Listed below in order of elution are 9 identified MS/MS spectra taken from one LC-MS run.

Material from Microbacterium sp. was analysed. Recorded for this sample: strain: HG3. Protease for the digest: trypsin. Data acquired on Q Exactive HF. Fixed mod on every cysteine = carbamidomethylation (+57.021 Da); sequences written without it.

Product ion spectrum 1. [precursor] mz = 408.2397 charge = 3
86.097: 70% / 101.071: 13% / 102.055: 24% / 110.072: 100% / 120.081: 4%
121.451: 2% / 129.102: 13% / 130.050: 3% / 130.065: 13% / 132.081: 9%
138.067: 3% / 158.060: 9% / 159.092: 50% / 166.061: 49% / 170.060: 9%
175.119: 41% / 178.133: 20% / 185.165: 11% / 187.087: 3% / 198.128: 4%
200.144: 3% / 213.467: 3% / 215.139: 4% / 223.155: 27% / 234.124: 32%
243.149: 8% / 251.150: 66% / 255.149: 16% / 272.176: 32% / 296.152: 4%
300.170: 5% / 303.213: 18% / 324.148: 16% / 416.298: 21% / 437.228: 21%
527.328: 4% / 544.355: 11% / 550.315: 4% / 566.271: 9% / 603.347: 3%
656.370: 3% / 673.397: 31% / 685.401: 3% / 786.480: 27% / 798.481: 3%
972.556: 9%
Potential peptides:
1. LHWLEQLKR (0.99)
Identified fragments:
y1	175.119
y2	303.213
y3	416.298
y4	544.355
y5	673.397
y6	786.480
y7	972.556
b2	251.150
b3	437.228
b4	550.315
y4-NH3	527.328
y5-NH3	656.370
a2	223.155
int WL-CO	272.176
int HW-CO	296.152
int WL	300.170
int HW	324.148
int HWLE	566.271
imm L/I	86.097
imm Q	101.071
imm E	102.055
imm H	110.072
imm W	159.092

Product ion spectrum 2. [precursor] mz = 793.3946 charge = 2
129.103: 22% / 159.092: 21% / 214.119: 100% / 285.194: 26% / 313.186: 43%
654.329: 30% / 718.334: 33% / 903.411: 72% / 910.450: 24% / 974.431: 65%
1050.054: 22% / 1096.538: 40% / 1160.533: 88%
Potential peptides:
1. AAAVIWAANPGM[+15.9949]QGGR (0.90)
Identified fragments:
y7	718.334
y9	903.411
y10	974.431
y11	1160.533
b3	214.119
b4	313.186
y7-CH4SO	654.329
y10-CH4SO	910.450
a4	285.194
imm W	159.092

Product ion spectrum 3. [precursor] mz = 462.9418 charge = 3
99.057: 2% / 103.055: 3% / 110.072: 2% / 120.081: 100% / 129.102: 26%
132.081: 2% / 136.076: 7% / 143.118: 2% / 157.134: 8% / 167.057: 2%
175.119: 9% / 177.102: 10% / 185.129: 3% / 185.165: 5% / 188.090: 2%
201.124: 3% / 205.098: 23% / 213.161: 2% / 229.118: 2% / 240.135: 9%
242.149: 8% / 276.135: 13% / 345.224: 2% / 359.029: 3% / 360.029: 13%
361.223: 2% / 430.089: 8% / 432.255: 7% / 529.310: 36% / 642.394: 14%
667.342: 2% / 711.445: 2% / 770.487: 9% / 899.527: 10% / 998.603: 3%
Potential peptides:
1. FGAIVEKLPSGIR (0.99)
Identified fragments:
y1	175.119
y3	345.224
y4	432.255
y5	529.310
y6	642.394
y7	770.487
y8	899.527
y9	998.603
b2	205.098
b3	276.135
a2	177.102
int AI-CO	157.134
int AI	185.129
int IV-CO	185.165
int VE-CO	201.124
int IV	213.161
int VE	229.118
int GAI	242.149
imm F	120.081

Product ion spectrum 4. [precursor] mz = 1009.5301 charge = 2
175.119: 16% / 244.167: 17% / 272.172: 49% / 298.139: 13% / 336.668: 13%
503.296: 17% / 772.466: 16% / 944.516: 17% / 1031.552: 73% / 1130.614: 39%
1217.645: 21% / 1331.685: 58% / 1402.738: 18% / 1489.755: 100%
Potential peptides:
1. GLTGSISANSVSGDVAVTGAVR (0.90)
Identified fragments:
y1	175.119
y5	503.296
y8	772.466
y10	944.516
y11	1031.552
y12	1130.614
y13	1217.645
y14	1331.685
y15	1402.738
y16	1489.755
a3	244.167

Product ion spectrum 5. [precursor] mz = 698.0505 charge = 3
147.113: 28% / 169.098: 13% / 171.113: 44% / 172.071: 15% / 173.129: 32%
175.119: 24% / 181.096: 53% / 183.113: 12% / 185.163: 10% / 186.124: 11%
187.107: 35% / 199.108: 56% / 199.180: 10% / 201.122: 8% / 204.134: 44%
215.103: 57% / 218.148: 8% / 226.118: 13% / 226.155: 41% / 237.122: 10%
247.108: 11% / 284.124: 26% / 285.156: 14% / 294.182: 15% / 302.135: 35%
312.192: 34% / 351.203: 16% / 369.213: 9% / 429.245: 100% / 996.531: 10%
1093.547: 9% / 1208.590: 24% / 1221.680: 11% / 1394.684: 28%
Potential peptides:
1. PTIVVDVM[+15.9949]PKPELLDPQGK (0.90)
Identified fragments:
y1	147.113
y2	204.134
y4	429.245
y9	996.531
y11	1221.680
b2	199.108
b3	312.192
y2-H2O	186.124
y2-NH3	187.107
b2-H2O	181.096
b3-H2O	294.182
a2	171.113
int PQ	226.118
int PK	226.155
Likely also present: VDSINGLSVDDAATRVEFGK (3+, m/z 698.35): b2 215.103, b3 302.135, y3 351.203, y11 1208.590, y13 1394.684

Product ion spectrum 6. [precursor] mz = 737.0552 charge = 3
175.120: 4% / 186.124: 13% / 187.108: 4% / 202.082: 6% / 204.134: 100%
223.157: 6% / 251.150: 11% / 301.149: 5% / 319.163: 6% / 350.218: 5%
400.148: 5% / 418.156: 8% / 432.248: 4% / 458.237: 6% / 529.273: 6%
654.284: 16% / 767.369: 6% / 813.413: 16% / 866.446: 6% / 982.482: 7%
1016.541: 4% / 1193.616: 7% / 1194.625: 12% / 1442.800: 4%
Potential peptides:
1. SGGTDVHLVLVDLRDAEIDGK (0.90)
Identified fragments:
y2	204.134
y3	319.163
y4	432.248
y9	1016.541
y13	1442.800
b3	202.082
b5	418.156
b7	654.284
b8	767.369
b9	866.446
b12	1193.616
y2-H2O	186.124
y2-NH3	187.108
y3-H2O	301.149
b5-H2O	400.148
int HL-CO	223.157
int HL	251.150
int VHL	350.218

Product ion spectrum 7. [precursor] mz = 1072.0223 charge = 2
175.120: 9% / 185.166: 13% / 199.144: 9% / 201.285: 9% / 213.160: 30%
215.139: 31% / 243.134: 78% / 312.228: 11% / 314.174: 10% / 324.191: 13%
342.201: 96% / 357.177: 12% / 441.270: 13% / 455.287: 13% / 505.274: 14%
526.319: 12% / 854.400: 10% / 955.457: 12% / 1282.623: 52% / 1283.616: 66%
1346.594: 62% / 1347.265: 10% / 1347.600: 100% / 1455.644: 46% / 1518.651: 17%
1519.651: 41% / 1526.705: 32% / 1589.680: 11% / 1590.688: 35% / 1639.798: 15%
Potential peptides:
1. ELVVLAGDPM[+15.9949]FTGYETTGAR (0.99)
Identified fragments:
y1	175.120
y5	505.274
y8	854.400
y9	955.457
y12	1346.594
y14	1518.651
y15	1589.680
b2	243.134
b3	342.201
b4	441.270
b3-H2O	324.191
a2	215.139
int LV-CO	185.166
int VV	199.144
int LV	213.160
int LVV	312.228
int LAGD	357.177
y12 M+1	1347.600

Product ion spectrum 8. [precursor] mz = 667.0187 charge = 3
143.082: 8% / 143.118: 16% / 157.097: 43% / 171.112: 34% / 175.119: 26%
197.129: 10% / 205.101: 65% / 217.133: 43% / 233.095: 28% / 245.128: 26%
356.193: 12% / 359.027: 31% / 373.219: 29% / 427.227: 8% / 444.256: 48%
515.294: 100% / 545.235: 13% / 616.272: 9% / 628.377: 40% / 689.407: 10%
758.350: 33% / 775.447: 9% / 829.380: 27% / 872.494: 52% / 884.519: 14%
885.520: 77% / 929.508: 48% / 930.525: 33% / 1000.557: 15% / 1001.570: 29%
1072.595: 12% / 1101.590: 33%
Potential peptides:
1. VAPFDGQAAAAAGPFLAAPTR (0.99)
Identified fragments:
y1	175.119
y3	373.219
y4	444.256
y5	515.294
y6	628.377
y7	775.447
y8	872.494
y10	1000.557
b2	171.112
y3-NH3	356.193
y4-NH3	427.227
a2	143.118
int AA	143.082
int PF-CO	217.133
int PF	245.128
int PFDGQ	545.235
int PFDGQA	616.272

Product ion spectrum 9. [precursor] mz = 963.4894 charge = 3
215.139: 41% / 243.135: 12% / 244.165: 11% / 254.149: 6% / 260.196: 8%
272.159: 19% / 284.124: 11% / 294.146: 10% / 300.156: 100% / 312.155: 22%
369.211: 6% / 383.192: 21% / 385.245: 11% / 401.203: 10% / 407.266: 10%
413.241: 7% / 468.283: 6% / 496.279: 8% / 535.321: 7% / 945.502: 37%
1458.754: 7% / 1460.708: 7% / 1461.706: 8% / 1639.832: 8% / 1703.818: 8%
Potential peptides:
1. IGELTGPEGIFASGVGQHQM[+15.9949]WAAQFIK (0.90)
Identified fragments:
y2	260.196
y3	407.266
y4	535.321
y12	1460.708
y15	1703.818
b3	300.156
b4	413.241
y15-CH4SO	1639.832
b5-H2O	496.279
a3	272.159
a4	385.245
int LT	215.139
int EL	243.135
int GPE	284.124
int LTGP	369.211
int GELT	401.203
y12 M+1	1461.706